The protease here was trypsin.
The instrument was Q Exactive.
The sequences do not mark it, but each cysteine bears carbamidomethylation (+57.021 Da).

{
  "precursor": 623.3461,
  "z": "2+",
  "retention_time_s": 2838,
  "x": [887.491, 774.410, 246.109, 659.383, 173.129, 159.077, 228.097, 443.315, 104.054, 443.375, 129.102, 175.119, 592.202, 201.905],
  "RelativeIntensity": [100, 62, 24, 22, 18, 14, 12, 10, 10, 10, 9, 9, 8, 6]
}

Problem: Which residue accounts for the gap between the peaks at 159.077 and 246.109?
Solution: Difference 87.032, in line with serine (S) (residue mass 87.032).

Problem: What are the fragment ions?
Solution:
y1	175.119
y6	659.383
y7	774.410
y8	887.491
b2	159.077
b3	246.109
b3-H2O	228.097

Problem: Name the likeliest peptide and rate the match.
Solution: TGSILDNASIVR 0.99

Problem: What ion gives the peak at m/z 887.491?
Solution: The identity of the m/z 887.491 peak is y8: the last 8 residues (LDNASIVR), charge 1+.